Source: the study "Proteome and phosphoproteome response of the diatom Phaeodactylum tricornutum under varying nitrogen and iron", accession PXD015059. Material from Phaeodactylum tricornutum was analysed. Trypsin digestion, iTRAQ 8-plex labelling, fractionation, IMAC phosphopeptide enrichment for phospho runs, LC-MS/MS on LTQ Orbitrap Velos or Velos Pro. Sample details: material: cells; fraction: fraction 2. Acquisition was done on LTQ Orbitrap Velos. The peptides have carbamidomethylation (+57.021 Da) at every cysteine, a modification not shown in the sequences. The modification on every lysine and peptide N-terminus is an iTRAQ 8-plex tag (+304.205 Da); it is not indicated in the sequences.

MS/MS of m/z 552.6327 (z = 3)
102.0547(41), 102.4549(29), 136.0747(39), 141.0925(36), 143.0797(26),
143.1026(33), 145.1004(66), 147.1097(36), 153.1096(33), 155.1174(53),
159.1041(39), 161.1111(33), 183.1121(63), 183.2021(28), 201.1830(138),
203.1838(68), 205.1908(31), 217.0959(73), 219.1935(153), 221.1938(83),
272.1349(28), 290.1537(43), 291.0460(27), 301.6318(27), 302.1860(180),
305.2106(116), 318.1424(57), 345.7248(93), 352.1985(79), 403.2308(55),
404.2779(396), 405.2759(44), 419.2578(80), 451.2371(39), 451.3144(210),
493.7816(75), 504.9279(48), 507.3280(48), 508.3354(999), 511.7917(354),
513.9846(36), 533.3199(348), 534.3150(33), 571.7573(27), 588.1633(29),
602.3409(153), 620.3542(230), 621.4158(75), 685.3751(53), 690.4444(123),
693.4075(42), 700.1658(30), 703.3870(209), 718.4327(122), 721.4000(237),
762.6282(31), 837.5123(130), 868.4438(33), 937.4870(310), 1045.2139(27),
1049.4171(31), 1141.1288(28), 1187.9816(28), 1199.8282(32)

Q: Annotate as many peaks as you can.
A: 451.3144 (y1 +K), 508.3354 (y2 +G), 621.4158 (y3 +L), 404.2779 (b1 +V), 533.3199 (b2 +E), 620.3542 (b3 +S), 721.4000 (b4 +T), 690.4444 (y4-98), 345.7248 (y4-98(2+)), 837.5123 (y5-98), 419.2578 (y5-98(2+)), 602.3409 (b3-18), 703.3870 (b4-18), 937.4870 (b6-98), 693.4075 (a4), 102.0547 (immonium E), 305.2106 (cleaved tag), 405.2759 (b1+i), 534.3150 (b2+i)

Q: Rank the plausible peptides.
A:
* VESTFS[+79.9663]LGK [0.99]